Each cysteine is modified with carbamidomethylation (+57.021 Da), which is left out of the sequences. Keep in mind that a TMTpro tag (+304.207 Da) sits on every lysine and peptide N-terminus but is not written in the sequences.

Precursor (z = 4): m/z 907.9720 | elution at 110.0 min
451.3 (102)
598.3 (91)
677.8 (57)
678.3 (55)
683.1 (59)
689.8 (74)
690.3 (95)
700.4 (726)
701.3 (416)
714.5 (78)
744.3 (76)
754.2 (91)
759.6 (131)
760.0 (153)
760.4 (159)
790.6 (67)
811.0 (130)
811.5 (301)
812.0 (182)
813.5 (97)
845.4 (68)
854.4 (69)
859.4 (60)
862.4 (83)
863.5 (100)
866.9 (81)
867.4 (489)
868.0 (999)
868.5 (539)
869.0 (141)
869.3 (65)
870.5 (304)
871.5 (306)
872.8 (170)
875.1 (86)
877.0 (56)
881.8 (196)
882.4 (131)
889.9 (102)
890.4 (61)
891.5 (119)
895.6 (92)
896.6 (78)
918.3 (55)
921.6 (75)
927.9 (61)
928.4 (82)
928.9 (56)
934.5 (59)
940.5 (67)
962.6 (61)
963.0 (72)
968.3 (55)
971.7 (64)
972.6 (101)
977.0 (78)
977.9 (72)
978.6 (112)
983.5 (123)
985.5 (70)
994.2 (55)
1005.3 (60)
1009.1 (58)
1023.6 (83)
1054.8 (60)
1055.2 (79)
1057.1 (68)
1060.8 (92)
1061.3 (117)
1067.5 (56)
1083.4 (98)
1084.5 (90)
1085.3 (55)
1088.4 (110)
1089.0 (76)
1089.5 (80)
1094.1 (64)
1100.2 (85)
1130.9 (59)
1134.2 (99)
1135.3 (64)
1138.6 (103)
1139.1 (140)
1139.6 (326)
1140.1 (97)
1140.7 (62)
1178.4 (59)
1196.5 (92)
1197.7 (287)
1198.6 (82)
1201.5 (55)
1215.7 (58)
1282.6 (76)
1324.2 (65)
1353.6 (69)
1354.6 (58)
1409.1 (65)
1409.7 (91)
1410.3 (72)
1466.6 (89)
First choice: REEFVQWVELLPDTQTPSWLGLPNNAER
Probability correct: 0.90
Lower-ranked matches: none found
Theoretical neutral mass: 3627.8646 Da | Precursor error: -1.6 ppm | Cleavages seen: 8 of 27 | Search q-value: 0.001 | Taxon: Homo sapiens | Order taken from the database: R1-L10, P12-Q15, P17-W19, P23-R28
Marked peaks:
700.4	y6
867.4	b11^2+
701.3	y6 iso1
870.5	y8
811.0	b10^2+
983.5	y9
1088.4	b15^2+
1138.6	b16^2+
813.5	y7
1353.6	y12
1005.3	y18^2+
1354.6	y12 iso1

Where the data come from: Sample: Homo sapiens. Conditions of this sample: material: cultured cells; mixed conditions: mesothelioma patient-derived cell lines 7T, 8T, 13T and healthy primary control cells. The peptides come from proteins digested with trypsin. Note that the data were acquired on Orbitrap Fusion Lumos with CID fragmentation. Low-resolution MS/MS; allow 0.5 m/z on fragment masses.